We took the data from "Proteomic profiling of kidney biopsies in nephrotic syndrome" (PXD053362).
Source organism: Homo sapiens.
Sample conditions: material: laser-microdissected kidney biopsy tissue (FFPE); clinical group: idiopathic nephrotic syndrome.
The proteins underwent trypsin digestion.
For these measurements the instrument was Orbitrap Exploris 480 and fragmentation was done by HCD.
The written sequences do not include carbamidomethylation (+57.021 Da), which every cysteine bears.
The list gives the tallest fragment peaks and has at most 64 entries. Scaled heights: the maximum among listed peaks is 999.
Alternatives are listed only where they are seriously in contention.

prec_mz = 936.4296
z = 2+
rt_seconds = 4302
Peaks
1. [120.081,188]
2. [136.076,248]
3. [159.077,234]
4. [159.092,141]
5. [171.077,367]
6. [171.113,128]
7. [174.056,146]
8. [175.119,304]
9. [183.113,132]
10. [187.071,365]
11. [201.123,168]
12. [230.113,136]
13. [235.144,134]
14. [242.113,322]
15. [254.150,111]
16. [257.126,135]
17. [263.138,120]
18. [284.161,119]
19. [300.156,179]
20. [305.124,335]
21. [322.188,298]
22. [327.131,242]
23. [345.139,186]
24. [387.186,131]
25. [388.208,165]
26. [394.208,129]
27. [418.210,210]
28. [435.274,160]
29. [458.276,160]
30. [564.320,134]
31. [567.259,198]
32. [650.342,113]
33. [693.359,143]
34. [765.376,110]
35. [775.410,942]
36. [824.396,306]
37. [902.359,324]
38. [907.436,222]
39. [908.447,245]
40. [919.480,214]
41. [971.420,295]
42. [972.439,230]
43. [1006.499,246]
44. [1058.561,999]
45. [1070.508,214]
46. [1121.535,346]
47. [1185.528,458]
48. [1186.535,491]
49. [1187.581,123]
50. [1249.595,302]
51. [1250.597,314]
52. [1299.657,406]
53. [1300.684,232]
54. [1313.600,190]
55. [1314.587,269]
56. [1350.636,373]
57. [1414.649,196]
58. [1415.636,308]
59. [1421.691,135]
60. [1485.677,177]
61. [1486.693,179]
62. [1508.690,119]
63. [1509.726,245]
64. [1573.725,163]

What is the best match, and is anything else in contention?
GEISATQDVM(+15.99)MEEIFR - 0.95

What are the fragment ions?
y1: 175.119
y2: 322.188
y3: 435.274
y4: 564.320
y5: 693.359
y6: 824.396
y7: 971.420
y8: 1070.508
y9: 1185.528
y10: 1313.600
y11: 1414.649
y12: 1485.677
b2: 187.071
b3: 300.156
b4: 387.186
y7-CH4SO: 907.436
y8-CH4SO: 1006.499
y9-CH4SO: 1121.535
y10-CH4SO: 1249.595
y11-CH4SO: 1350.636
a2: 159.077
int TQD-H2O: 327.131
int TQD: 345.139
F immonium: 120.081
y7-CH4SO iso1: 908.447
y9 iso1: 1186.535
y10-CH4SO iso1: 1250.597

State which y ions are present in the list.
y1, y2, y3, y4, y5, y6, y7, y8, y9, y10, y11 and y12.

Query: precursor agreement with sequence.
The calculated m/z is 936.4293, so the error is +0.3 ppm.

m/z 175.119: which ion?
m/z 175.119 is assigned as y1, that is, the last residue (R), charge 1+.

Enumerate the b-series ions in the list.
b2, b3 and b4.